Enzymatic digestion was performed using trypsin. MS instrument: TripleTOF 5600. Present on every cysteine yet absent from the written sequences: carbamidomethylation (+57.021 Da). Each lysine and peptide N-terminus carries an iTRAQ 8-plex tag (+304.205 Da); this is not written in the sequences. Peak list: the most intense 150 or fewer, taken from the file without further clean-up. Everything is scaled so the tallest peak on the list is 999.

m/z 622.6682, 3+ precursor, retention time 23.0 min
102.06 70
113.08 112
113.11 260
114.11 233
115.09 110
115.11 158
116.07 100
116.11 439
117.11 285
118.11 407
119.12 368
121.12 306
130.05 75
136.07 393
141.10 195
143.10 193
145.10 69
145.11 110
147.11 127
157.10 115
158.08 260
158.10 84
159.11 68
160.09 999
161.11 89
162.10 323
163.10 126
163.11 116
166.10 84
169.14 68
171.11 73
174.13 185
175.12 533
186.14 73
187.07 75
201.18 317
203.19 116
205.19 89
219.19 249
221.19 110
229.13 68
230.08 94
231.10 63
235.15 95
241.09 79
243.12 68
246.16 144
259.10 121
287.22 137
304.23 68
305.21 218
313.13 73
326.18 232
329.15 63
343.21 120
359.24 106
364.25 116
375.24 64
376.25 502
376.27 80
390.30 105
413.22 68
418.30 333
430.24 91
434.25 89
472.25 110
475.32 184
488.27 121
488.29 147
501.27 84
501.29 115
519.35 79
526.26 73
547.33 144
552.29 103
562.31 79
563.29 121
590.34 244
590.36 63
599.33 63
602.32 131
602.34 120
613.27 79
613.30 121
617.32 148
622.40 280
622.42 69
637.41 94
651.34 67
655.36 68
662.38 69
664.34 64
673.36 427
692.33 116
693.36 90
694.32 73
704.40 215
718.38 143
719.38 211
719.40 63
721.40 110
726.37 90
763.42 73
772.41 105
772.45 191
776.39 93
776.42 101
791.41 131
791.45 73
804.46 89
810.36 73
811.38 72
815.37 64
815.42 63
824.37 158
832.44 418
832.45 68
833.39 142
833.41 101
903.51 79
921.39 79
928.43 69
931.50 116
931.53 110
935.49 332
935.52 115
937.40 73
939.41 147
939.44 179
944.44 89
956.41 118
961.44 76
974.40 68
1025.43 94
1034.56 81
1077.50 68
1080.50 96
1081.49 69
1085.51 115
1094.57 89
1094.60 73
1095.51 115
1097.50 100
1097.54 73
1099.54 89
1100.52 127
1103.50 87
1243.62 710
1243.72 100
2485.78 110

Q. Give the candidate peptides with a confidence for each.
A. AVDNQVYVATASPAR (prob. 0.99)

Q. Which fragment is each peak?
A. 113.11 tag reporter | 114.11 tag reporter | 115.11 tag reporter | 116.11 tag reporter | 117.11 tag reporter | 118.11 tag reporter | 119.12 tag reporter | 121.12 tag reporter | 136.07 immonium Y | 158.10 y1-NH3 | 175.12 y1 | 246.16 y2 | 305.21 intact tag | 326.18 y3-NH3 | 343.21 y3 | 376.25 b1 | 430.24 y4 | 475.32 b2 | 501.27 y5 | 590.34 b3 | 602.32 y6 | 655.36 y7-H2O | 673.36 y7 | 704.40 b4 | 772.45 y8 | 815.42 b5-NH3 | 832.44 b5 | 903.51 a6 | 931.50 b6 | 935.49 y9 | 1034.56 y10 | 1094.57 b7